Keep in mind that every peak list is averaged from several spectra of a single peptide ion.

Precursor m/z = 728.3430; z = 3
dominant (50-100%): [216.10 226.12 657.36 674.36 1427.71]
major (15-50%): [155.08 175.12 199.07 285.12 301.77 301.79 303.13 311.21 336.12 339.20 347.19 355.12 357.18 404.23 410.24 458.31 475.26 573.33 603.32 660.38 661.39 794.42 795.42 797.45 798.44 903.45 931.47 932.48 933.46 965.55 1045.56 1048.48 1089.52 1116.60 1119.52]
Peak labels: 175.12 [y1 +R], 458.31 [y4 +AVI], 573.33 [y5 +D], 903.45 [y8 +SNE], 1089.52 [y10 +GE], 1427.71 [y13 +PQL], 216.10 [b2 +TN], 303.13 [b3 +S], 199.07 [b2-17], 285.12 [b3-18], 339.20 [internal PQL], 355.12 [internal C(cam)GH]
Best hit: TNSVC(cam)GHPQLGESNEDAVIR
Estimated confidence: 0.90
Monoisotopic mass: 2182.0073 Da
Intensity explained: 31%
Backbone bonds with an ion: 8 of 19
Protein: Isopentenyl-diphosphate Delta-isomerase (idi, Q46822)
Order taken from the database: T1-N2, V4-H7, P8-L10, G11-E12, S13-E15, A17-I19

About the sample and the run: Sample source (organism): Escherichia coli. For these spectra the fragmentation method was HCD.